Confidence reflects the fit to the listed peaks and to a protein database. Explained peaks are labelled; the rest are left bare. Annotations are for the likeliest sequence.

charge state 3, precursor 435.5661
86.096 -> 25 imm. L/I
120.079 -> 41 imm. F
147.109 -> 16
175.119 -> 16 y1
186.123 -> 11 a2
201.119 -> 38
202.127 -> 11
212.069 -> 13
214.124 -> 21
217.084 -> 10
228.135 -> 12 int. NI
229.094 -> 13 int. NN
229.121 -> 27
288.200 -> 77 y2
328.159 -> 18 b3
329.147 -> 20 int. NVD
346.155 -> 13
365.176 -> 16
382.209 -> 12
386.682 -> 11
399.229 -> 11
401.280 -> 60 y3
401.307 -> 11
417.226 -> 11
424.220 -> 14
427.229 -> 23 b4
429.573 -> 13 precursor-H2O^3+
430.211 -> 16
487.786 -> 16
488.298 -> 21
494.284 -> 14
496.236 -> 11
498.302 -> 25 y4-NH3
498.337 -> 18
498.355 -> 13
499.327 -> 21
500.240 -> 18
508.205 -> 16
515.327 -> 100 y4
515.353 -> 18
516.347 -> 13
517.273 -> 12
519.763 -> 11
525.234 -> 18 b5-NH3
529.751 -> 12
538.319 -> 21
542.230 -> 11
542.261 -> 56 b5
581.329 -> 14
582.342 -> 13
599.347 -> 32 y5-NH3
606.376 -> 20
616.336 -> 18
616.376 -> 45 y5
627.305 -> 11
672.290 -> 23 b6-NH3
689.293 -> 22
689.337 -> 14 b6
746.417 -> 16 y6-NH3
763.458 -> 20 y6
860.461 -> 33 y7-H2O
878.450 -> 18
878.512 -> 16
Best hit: VNNVDFTNIIR
Confidence in the match: 0.99
Modifications: none
Molecular formula: C57H93N17O18
Monoisotopic mass: 1303.6884 Da
Precursor mass error: -9.2 ppm
Matched intensity: 53%
Cleavages seen: 8 of 10
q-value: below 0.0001
Protein: Tight junction protein 1 (TJP1, Q07157)

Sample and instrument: Derived from Homo sapiens. For digestion, trypsin was used. Source instrument: TripleTOF 5600.